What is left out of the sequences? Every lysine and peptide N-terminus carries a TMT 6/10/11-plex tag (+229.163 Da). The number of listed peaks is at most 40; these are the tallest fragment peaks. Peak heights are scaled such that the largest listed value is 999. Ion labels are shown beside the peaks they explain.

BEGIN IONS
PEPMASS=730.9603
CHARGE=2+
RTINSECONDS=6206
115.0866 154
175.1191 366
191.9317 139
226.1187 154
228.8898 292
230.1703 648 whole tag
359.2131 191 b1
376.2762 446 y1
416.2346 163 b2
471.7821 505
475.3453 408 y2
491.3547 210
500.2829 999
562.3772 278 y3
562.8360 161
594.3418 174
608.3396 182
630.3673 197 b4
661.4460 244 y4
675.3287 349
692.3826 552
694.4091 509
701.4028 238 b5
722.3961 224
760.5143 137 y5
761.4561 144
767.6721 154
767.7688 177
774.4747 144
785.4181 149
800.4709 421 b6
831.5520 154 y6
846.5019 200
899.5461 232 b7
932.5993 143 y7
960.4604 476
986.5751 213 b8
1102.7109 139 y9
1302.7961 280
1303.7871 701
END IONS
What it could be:
1) EGLTAVVSVK - firm, 99%
Theoretical neutral mass: 1459.9016 Da | Mass error: +3.1 ppm | Share of listed intensity explained: 37% | Source protein: DNA gyrase subunit B (gyrB, A0AAP8J1P1) | Position in protein: 334-343 | Protein's organism: Lacticaseibacillus rhamnosus

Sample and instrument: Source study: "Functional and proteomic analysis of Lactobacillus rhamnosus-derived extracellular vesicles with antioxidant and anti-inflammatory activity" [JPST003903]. Sample origin: Lacticaseibacillus rhamnosus. Sample conditions: strain: BS-Pro-8 (KCTC 15876BP); material: bacterial vesicles (extracellular vesicles and cell-derived vesicles, pooled); method: TMT 6-plex, nano-LC C18, Orbitrap Exploris 480; tmt channels: extracellular vesicles and cell-derived vesicles. Digestion was done with trypsin. The fragmentation method was HCD.